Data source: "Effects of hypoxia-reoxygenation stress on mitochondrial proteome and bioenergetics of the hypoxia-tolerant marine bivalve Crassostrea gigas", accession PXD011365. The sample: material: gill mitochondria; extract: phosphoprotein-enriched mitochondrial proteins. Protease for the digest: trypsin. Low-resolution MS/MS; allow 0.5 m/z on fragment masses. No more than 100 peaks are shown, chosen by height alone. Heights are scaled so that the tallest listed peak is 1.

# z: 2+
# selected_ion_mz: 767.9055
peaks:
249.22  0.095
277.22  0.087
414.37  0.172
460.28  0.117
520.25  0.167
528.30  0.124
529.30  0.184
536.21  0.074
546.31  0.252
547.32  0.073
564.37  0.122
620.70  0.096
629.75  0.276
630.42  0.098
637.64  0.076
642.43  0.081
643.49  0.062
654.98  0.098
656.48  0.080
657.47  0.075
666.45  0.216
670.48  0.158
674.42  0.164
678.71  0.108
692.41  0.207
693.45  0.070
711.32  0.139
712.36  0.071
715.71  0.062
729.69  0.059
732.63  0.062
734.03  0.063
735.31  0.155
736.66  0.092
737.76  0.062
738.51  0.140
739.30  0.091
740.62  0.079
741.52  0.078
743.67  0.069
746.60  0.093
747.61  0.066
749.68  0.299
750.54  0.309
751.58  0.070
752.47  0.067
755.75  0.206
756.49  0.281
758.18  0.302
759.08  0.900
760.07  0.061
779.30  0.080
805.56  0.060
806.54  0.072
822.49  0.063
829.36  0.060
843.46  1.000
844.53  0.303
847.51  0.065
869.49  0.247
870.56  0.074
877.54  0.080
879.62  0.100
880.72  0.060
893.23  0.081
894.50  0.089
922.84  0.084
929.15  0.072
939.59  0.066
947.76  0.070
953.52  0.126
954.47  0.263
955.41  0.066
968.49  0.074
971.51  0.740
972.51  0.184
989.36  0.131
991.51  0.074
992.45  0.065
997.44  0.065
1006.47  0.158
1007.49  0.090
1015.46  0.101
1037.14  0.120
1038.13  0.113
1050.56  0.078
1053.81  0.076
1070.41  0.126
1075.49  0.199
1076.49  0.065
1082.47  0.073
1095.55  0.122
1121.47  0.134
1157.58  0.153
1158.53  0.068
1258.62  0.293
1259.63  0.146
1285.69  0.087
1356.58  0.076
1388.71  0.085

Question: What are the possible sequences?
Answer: {"YLTSVQPLLDEEK": "99%"}

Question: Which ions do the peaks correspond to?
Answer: y4 = 520.25; y7 = 843.46; y8 = 971.51; y10 = 1157.58; y11 = 1258.62; b2 = 277.22; b5 = 564.37; b6 = 692.41; b9 = 1015.46; b12 = 1388.71; y8-H2O = 953.52; y8-NH3 = 954.47; b5-H2O = 546.31; b6-H2O = 674.42; a2 = 249.22; p-H2O++ = 759.08; b6 isotope = 693.45; y7 isotope = 844.53; y8-NH3 isotope = 955.41; y8 isotope = 972.51; y10 isotope = 1158.53

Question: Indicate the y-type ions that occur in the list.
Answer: y4, y7, y8, y10 and y11.

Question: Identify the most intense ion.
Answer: m/z 843.46, ion y7, the last 7 residues (PLLDEEK), charge 1+.